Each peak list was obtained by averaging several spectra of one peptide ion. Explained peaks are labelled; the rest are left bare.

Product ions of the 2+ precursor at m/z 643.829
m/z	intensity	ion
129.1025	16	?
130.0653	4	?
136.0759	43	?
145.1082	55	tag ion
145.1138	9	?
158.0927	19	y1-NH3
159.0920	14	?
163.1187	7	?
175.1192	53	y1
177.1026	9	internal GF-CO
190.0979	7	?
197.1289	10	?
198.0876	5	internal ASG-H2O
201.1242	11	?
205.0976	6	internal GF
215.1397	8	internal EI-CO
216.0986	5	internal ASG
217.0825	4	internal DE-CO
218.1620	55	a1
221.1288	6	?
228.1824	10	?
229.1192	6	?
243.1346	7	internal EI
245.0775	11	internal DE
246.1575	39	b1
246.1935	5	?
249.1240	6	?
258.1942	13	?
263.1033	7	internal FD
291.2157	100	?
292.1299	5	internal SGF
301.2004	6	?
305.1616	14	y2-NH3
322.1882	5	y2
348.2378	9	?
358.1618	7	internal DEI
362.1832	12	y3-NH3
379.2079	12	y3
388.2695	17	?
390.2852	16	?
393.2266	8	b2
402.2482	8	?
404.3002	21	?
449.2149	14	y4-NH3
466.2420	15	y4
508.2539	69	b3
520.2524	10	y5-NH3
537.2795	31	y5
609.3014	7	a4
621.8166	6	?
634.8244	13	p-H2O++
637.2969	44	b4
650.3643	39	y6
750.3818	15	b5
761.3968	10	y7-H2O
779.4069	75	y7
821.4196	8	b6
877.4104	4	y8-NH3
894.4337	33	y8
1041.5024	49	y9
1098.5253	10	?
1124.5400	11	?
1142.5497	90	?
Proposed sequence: [+144.1021]-TFDEIASGFR
Conf.: very high
Bond coverage: 9 of 9 | Order not shown by the fragments: none

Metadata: Sampled organism(s): Plasmodium falciparum. The peptide ions were fragmented by HCD.